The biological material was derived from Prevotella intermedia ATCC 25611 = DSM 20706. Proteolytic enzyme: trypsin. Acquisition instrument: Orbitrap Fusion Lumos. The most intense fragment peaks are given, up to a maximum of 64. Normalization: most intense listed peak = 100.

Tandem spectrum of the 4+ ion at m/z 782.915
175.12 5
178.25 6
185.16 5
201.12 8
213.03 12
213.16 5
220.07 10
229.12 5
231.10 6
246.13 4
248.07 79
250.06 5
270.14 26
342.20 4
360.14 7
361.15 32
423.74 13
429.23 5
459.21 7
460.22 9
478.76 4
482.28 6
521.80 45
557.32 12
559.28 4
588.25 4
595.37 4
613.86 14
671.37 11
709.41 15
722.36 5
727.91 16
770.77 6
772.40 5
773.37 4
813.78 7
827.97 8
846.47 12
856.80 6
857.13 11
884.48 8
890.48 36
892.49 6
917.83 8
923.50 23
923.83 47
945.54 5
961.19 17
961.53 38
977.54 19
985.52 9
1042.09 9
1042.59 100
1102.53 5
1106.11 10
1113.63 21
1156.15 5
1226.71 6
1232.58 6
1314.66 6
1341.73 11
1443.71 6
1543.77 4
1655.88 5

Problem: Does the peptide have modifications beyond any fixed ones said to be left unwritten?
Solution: Yes, specifically carbamidomethylation on C2.

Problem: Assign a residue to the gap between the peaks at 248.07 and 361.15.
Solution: Between the peaks lies a gap of 113.08, matching leucine or isoleucine (L/I), for which the residue mass is 113.08.

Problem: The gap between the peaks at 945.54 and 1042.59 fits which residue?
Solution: Between the peaks lies a gap of 97.05, matching proline (P), for which the residue mass is 97.05.

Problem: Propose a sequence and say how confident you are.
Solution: SC(cam)IVTEEVEKGIESLIDLAPVHNLGHLR
Match confidence: 99%

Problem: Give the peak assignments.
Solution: y1 (175.12) | internal-IV-CO (185.16) | internal-VT (201.12) | internal-IV (213.16) | a2 (220.07) | internal-EV (229.12) | internal-TE (231.10) | b2 (248.07) | internal-LID (342.20) | internal-TEE (360.14) | b3 (361.15) | y7++ (423.74) | internal-SLID (429.23) | internal-VTEE (459.21) | b4 (460.22) | y4 (482.28) | y9++ (521.80) | y10++ (557.32) | y5 (595.37) | y11++ (613.86) | y12++ (671.37) | y6 (709.41) | y13++ (727.91) | y21+++ (770.77) | y22+++ (813.78) | y15++ (827.97) | y7 (846.47) | y23+++ (856.80) | y23+++ M+1 (857.13) | y24+++ (890.48) | y16++ (892.49) | y25+++ (923.50) | y25+++ M+1 (923.83) | y8 (945.54) | y26+++ (961.19) | y26+++ M+1 (961.53) | y18++ (977.54) | b27+++ (985.52) | y9 (1042.59) | y20++ (1106.11) | y10 (1113.63) | y11 (1226.71) | b11 (1232.58) | y12 (1341.73)

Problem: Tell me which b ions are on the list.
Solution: b2, b3, b4, b11 and b27.

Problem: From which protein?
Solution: Acetate kinase (ackA, A0A1P8JJ29), residues 102 to 129.

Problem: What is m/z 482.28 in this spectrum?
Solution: Peak at m/z 482.28, assigned y4: the last 4 residues (GHLR), charge 1+.